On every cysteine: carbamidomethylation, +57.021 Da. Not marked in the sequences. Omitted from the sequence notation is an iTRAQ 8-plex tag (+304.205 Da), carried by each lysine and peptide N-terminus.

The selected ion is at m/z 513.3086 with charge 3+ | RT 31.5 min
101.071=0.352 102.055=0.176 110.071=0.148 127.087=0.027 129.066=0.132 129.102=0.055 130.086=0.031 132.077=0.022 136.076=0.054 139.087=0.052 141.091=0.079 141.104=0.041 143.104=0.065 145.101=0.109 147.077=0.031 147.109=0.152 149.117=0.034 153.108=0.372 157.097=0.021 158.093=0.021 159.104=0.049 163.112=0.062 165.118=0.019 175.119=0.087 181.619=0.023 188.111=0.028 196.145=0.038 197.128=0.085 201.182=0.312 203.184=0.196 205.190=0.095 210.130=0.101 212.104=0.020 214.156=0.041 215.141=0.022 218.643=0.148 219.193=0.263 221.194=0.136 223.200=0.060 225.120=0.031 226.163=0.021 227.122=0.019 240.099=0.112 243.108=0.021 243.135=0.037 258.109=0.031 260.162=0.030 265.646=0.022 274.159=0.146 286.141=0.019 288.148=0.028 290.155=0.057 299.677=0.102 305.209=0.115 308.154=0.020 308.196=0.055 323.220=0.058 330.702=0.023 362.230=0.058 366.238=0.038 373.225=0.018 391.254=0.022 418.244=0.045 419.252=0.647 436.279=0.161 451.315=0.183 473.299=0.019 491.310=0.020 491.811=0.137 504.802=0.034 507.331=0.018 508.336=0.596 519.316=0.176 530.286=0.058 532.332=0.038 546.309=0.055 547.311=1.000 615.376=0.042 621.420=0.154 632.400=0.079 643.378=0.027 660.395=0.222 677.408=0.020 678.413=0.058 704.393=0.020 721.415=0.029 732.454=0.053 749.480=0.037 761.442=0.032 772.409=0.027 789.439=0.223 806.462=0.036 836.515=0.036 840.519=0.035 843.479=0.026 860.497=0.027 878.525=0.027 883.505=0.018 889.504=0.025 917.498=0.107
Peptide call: NQIEQLGK (99%)
Mods: only the fixed ones | Chemical formula: C53[13C]14H116N18[15N]2O20 | Precursor error: -3.0 ppm | Explained intensity: 47% | Backbone bonds with an ion: 7 of 7 | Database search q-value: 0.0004 | Residues whose order the peaks leave open: none
Peak labels: immonium Q at 101.071 | immonium E at 102.055 | y1++ at 226.163 | tag ion at 305.209 | a1+ at 391.254 | b1+ at 419.252 | y1+ at 451.315 | y2-NH3+ at 491.310 | y2+ at 508.336 | a2+ at 519.316 | b2-NH3+ at 530.286 | b2+ at 547.311 | y3+ at 621.420 | a3+ at 632.400 | b3-NH3+ at 643.378 | b3+ at 660.395 | y4-NH3+ at 732.454 | y4+ at 749.480 | a4+ at 761.442 | b4-NH3+ at 772.409 | b4+ at 789.439 | y5+ at 878.525 | a5+ at 889.504 | b5+ at 917.498

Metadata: The sample originates from Capra hircus. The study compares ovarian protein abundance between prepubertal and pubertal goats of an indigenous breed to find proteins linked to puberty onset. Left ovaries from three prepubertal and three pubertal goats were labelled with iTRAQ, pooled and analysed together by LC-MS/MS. Experimental condition: strain: Anhui white goat; material: ovary; itraq mix: prepubertal and pubertal ovaries. Digestion: trypsin. MS used: Q Exactive HF.